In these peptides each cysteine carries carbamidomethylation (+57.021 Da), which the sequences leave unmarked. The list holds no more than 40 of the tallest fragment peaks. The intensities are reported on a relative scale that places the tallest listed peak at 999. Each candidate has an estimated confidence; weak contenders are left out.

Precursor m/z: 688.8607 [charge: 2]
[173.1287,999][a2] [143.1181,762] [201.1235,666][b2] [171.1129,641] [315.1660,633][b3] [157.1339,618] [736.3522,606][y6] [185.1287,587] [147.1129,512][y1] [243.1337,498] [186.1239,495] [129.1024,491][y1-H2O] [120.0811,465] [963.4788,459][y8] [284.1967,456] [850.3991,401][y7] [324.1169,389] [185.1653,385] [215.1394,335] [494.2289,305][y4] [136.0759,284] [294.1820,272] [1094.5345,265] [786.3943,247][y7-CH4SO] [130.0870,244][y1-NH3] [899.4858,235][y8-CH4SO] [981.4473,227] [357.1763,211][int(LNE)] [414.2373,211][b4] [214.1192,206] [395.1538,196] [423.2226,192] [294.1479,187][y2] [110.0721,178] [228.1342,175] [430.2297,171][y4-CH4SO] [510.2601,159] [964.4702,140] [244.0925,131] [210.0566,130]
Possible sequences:
1. SLNVLNEIAEM(+15.99)K, 0.99
Modified residues: oxidation on M11
Mass error: +3.7 ppm
Intensity explained: 45%
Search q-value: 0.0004
Source protein: Ribosome biogenesis protein BRX1 homolog (K12H4.3, P34524)
Position in protein: 102-113
Taxon: Caenorhabditis elegans

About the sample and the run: Organisms in this study: Caenorhabditis elegans and Homo sapiens. The digestion used trypsin. MS2 spectra: HCD, acquired on Q Exactive HF.